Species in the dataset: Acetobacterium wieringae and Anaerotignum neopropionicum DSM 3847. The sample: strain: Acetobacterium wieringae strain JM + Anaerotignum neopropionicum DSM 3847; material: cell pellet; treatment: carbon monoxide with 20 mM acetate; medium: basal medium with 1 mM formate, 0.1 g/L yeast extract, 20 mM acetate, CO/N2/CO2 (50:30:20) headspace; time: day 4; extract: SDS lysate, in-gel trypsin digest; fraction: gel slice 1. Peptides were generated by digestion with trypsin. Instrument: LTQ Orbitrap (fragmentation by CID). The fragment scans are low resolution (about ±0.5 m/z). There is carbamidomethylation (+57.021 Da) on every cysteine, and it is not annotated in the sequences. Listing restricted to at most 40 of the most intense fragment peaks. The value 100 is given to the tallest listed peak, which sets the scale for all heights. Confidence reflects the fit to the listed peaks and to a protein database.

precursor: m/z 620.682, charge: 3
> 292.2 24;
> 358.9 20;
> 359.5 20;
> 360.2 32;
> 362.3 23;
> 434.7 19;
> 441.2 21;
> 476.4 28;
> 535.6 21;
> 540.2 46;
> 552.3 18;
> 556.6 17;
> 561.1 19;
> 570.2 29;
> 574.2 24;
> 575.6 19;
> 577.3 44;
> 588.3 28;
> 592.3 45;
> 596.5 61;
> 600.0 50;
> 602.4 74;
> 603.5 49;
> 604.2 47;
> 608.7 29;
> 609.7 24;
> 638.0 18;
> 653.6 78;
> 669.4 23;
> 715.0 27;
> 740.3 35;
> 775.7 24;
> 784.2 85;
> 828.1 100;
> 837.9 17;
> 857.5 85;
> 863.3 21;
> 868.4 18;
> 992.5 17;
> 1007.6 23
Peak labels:
y3	441.2
y4	570.2
y5	669.4
y6	740.3
y7	868.4
y7²⁺	434.7
y10²⁺	604.2
b5	540.2
b6	653.6
b8	863.3
b9	992.5
b10²⁺	561.1
b11²⁺	596.5
b15²⁺	857.5
Call: KLANIIPIEQAVEYMK
P(correct): 99%
Modified residues: none | Theoretical neutral mass: 1859.0227 Da | Cleavages seen: 9 of 15 | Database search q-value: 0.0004 | Taxon: Anaerotignum neopropionicum | Peptide ends: one end was not made by the enzyme | Residues whose order the peaks leave open: K1-I5, P7-I8, Y14-M15